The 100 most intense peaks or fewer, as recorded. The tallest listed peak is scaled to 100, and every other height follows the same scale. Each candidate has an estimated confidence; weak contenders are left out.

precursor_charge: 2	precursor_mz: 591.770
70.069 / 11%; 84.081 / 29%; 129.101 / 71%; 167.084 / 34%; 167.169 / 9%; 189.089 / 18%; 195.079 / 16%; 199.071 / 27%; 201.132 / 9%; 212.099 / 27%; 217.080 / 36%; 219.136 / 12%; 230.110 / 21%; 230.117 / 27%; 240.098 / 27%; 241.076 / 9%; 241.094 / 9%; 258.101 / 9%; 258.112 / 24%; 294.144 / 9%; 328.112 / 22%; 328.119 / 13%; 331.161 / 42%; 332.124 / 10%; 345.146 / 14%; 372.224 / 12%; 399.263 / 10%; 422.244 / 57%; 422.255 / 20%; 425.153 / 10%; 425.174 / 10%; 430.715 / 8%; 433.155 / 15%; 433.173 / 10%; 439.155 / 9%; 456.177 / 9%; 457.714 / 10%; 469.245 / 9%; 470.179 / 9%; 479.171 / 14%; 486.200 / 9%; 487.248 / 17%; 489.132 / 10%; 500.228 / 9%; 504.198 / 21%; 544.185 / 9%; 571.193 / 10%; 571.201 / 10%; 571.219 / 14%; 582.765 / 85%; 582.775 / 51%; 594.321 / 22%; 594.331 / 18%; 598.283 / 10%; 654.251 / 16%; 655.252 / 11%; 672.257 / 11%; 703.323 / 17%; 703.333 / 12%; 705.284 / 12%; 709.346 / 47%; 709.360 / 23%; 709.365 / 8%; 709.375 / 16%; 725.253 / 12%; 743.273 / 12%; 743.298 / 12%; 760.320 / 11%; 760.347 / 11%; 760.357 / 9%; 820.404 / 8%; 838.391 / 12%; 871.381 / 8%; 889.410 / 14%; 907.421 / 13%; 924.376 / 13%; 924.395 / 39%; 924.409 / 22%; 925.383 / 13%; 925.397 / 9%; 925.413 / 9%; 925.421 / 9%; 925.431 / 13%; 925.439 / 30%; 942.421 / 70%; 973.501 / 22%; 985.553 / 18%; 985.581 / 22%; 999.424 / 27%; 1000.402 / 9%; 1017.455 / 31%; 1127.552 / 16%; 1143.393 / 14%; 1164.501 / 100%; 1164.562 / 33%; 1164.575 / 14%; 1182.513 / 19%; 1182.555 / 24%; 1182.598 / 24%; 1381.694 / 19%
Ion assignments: 84.081: immonium K-17; 230.117: a2; 240.098: b2-18; 258.112: b2; 294.144: y3; 328.112: b3-17; 345.146: b3; 372.224: internal-TAKA; 422.244: y4; 456.177: b4-18; 500.228: b10-18^2; 571.201: b5-18; 582.765: parent-18^2; 594.321: y6; 672.257: b6-18; 709.346: y7; 743.273: b7-18; 820.404: y8-18; 838.391: y8; 871.381: b8-18; 889.410: b8; 907.421: y9-18; 925.431: y9; 942.421: b9-18; 999.424: b10-18; 1000.402: b10-17; 1017.455: b10
Peptide: QESEDTAKAGF (0.99)
Calculated monoisotopic mass: 1181.5200 Da
Share of listed intensity explained: 32%
Cleavages seen: 7 of 10
Source protein: Tyrosine-protein phosphatase non-receptor type 6 (PTPN6, P29350)
Position in protein: 234-244
Protein's organism: Homo sapiens
Neutral mass: 1181.525 Da

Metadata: Organism of origin: Homo sapiens. A protease was not used on the sample before the peptides were measured. These spectra were measured on TripleTOF 5600.